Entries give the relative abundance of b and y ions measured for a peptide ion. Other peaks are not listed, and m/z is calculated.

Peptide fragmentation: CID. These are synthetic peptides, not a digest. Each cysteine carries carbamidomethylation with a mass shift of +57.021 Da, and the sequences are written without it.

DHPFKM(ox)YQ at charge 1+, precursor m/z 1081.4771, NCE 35
829.391 / 100 y6
966.450 / 95 y7
935.408 / 51 b7
732.339 / 13 y5
625.309 / 13 b5
585.270 / 10 y4
497.214 / 5 b4
772.345 / 3 b6
457.175 / 1 y3

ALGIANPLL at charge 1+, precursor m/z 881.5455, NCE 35
750.451 / 100 b8
540.314 / 69 b6
697.424 / 55 y7
456.282 / 50 y4
342.239 / 45 y3
637.367 / 35 b7
527.319 / 14 y5
640.403 / 8 y6
355.234 / 7 b4
426.271 / 5 b5
810.508 / 3 y8
245.186 / 1 y2

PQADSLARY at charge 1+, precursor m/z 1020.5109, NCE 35
609.336 / 100 y5
839.437 / 27 b8
412.183 / 10 b4
724.362 / 4 y6
795.400 / 3 y7
683.336 / 3 b7
923.458 / 2 y8
522.303 / 2 y4
338.182 / 2 y2
409.219 / 2 y3
612.299 / 2 b6
297.156 / 1 b3
499.215 / 1 b5

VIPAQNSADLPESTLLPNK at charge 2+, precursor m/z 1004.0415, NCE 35
897.965 / 100 y17 2+
1649.875 / 10 b16
358.208 / 8 y3
1111.636 / 5 y10
1226.663 / 4 y11
1297.700 / 3 y12
896.447 / 2 b9
1498.775 / 2 y14
471.293 / 2 y4
1384.732 / 2 y13
772.456 / 2 y7
1536.790 / 1 b15
685.424 / 1 y6
623.351 / 1 b6
781.420 / 1 b8
954.507 / 1 y18 2+
813.920 / 1 y15 2+
584.377 / 1 y5
1794.923 / 1 y17
710.383 / 1 b7
901.499 / 1 y8
1235.627 / 1 b12
1626.833 / 1 y15
1697.870 / 1 y16
509.308 / 1 b5
649.354 / 1 y12 2+
1423.706 / 1 b14
1322.659 / 1 b13
1009.531 / 1 b10
998.552 / 1 y9
381.250 / 1 b4
1860.970 / 1 b18
749.891 / 1 y14 2+
849.439 / 1 y16 2+
1106.584 / 1 b11
1746.927 / 1 b17
310.213 / 1 b3

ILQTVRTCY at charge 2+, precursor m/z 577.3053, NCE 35
799.377 / 100 y6
927.435 / 93 y7
599.261 / 88 y4
486.768 / 43 b8 2+
227.175 / 42 b2
698.329 / 38 y5
711.451 / 37 b6
355.234 / 33 b3
555.350 / 28 b5
456.282 / 25 b4
443.159 / 25 y3
812.499 / 25 b7
520.763 / 21 y8 2+
342.112 / 20 y2
972.530 / 17 b8
182.081 / 9 y1
356.229 / 9 b6 2+
1040.519 / 5 y8
406.753 / 1 b7 2+
400.192 / 1 y6 2+
349.668 / 1 y5 2+
300.134 / 1 y4 2+

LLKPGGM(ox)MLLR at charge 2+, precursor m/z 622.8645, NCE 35
890.459 / 100 y8
509.780 / 45 y9 2+
445.733 / 5 y8 2+
566.323 / 3 y10 2+
566.366 / 3 b6
1018.554 / 3 y9
793.406 / 3 y7
355.270 / 3 b3
957.526 / 2 b9
227.175 / 2 b2
736.384 / 2 y6
532.328 / 1 y4
1070.610 / 1 b10
535.809 / 1 b10 2+
713.401 / 1 b7
452.323 / 1 b4
844.442 / 1 b8
401.287 / 1 y3
679.363 / 1 y5
288.203 / 1 y2
479.267 / 1 b9 2+
397.207 / 1 y7 2+
340.185 / 1 y5 2+
368.696 / 1 y6 2+
175.119 / 1 y1
255.176 / 1 b5 2+
1131.638 / 1 y10
357.204 / 1 b7 2+

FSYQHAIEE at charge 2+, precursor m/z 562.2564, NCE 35
847.410 / 100 b7
488.722 / 48 y8 2+
488.730 / 48 b8 2+
976.437 / 45 y8
976.452 / 45 b8
277.103 / 21 y2
889.405 / 14 y7
734.326 / 10 b6
598.283 / 8 y5
663.289 / 8 b5
445.206 / 7 y7 2+
235.108 / 5 b2
526.230 / 5 b4
424.208 / 4 b7 2+
390.187 / 3 y3
726.342 / 3 y6
461.224 / 3 y4
367.666 / 1 b6 2+
398.171 / 1 b3
332.148 / 1 b5 2+

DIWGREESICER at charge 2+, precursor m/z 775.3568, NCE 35
717.843 / 100 y11 2+
664.308 / 14 y5
886.405 / 10 b7
922.393 / 8 y7
1375.595 / 7 b11
757.363 / 6 b6
793.351 / 5 y6
1086.521 / 5 b9
661.301 / 4 y10 2+
464.192 / 3 y3
628.320 / 3 b5
973.437 / 3 b8
1246.552 / 2 b10
577.276 / 2 y4
568.262 / 2 y9 2+
472.219 / 1 b4
539.751 / 1 y8 2+
304.162 / 1 y2
415.198 / 1 b3
487.222 / 1 b8 2+
1135.516 / 1 y9
688.301 / 1 b11 2+
397.179 / 1 y6 2+
1321.595 / 1 y10
229.118 / 1 b2
1078.495 / 1 y8

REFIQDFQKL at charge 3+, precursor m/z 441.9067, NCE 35
433.219 / 100 b3
337.685 / 83 b5 2+
650.351 / 69 y5
596.809 / 46 b9 2+
546.303 / 39 b4
395.198 / 32 b6 2+
389.708 / 28 y6 2+
268.166 / 23 y4 2+
260.197 / 21 y2
535.324 / 20 y4
132.102 / 17 y1
388.255 / 17 y3
468.732 / 15 b7 2+
532.762 / 14 b8 2+
273.655 / 12 b4 2+
325.679 / 7 y5 2+
674.362 / 6 b5
584.306 / 6 y9 2+
789.389 / 5 b6
286.151 / 4 b2
778.409 / 4 y6
1064.516 / 2 b8
936.457 / 1 b7
446.250 / 1 y7 2+
519.785 / 1 y8 2+
217.113 / 1 b3 2+

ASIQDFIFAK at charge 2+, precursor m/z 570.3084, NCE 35
491.274 / 100 y8 2+
868.456 / 93 y7
740.398 / 63 y6
365.218 / 42 y3
625.371 / 21 y5
534.790 / 18 y9 2+
434.732 / 16 y7 2+
478.302 / 14 y4
775.398 / 14 b7
515.246 / 12 b5
400.219 / 12 b4
981.540 / 11 y8
218.150 / 9 y2
922.467 / 7 b8
993.504 / 7 b9
662.314 / 5 b6
272.160 / 3 b3
1068.572 / 1 y9
370.703 / 1 y6 2+
313.189 / 1 y5 2+

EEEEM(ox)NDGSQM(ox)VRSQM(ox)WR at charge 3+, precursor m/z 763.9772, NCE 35
813.859 / 100 y13 2+
699.324 / 84 y11 2+
887.377 / 66 y14 2+
756.838 / 35 y12 2+
440.216 / 30 y6 2+
1016.419 / 28 y16 2+
951.898 / 28 y15 2+
563.268 / 25 y8 2+
670.814 / 24 y10 2+
627.298 / 23 y9 2+
489.751 / 16 y7 2+
879.425 / 11 y6
723.324 / 10 y5
388.135 / 9 b3
636.292 / 8 y4
259.092 / 7 b2
508.234 / 4 y3
361.198 / 4 y2
893.283 / 3 b7
664.213 / 3 b5
517.178 / 2 b4
362.166 / 1 y5 2+
965.367 / 1 b16 2+
827.820 / 1 b14 2+
1312.430 / 1 b11
778.256 / 1 b6
1037.336 / 1 b9
1165.395 / 1 b10
1080.941 / 1 y17 2+
950.304 / 1 b8
978.494 / 1 y7
1125.529 / 1 y8
1411.499 / 1 b12
1253.588 / 1 y9
1397.641 / 1 y11
318.650 / 1 y4 2+
1340.620 / 1 y10
254.620 / 1 y3 2+

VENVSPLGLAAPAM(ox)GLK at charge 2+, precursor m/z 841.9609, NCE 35
1154.660 / 100 y12
632.344 / 73 y6
703.381 / 46 y7
1241.692 / 46 y13
1051.578 / 43 b11
774.418 / 43 y8
980.541 / 29 b10
944.523 / 27 y10
909.504 / 18 b9
529.262 / 17 b5
529.307 / 17 y11 2+
727.905 / 12 y15 2+
739.398 / 11 b7
887.502 / 11 y9
442.230 / 8 b4
796.420 / 7 b8
343.161 / 6 b3
621.350 / 6 y13 2+
577.834 / 5 y12 2+
1536.809 / 5 b16
1366.703 / 3 b14
1340.761 / 3 y14
1057.607 / 3 y11
792.427 / 2 y16 2+
464.254 / 2 y4
1219.668 / 2 b13
317.218 / 2 y3
626.314 / 2 b6
535.291 / 1 y5
1148.631 / 1 b12
1454.804 / 1 y15
444.255 / 1 y9 2+
1423.725 / 1 b15
260.197 / 1 y2
387.713 / 1 y8 2+
1583.846 / 1 y16

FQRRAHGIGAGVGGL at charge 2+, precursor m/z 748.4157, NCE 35
682.868 / 100 b14 2+
837.458 / 80 y10
530.293 / 61 y7
1064.596 / 56 y12
576.313 / 44 b11 2+
908.495 / 43 y11
700.399 / 41 y9
588.336 / 40 b4
610.852 / 38 y13 2+
654.358 / 37 b13 2+
512.283 / 35 b9 2+
625.847 / 32 b12 2+
659.374 / 30 b5
547.802 / 29 b10 2+
643.377 / 29 y8
796.432 / 26 b6
483.773 / 26 b8 2+
432.235 / 23 b3
427.231 / 22 b7 2+
402.235 / 17 y5
473.272 / 14 y6
345.213 / 8 y4
246.145 / 8 y3
532.802 / 7 y12 2+
276.134 / 7 b2
853.454 / 7 b7
966.538 / 4 b8
1220.697 / 2 y13
1023.560 / 2 b9
1094.597 / 1 b10
1250.687 / 1 b12
1151.618 / 1 b11
1307.708 / 1 b13
1348.756 / 1 y14

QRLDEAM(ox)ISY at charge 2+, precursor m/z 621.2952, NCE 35
530.758 / 100 b9 2+
973.477 / 52 b8
269.113 / 29 y2
487.242 / 28 b8 2+
860.393 / 23 b7
430.700 / 12 b7 2+
382.197 / 8 y3
513.278 / 7 b4
713.358 / 7 b6
1060.509 / 6 b9
529.233 / 6 y4
642.321 / 5 b5
957.423 / 5 y8
182.081 / 5 y1
600.270 / 4 y5
844.339 / 3 y7
285.167 / 3 b2
729.312 / 2 y6
398.251 / 1 b3
557.266 / 1 y9 2+
1113.525 / 1 y9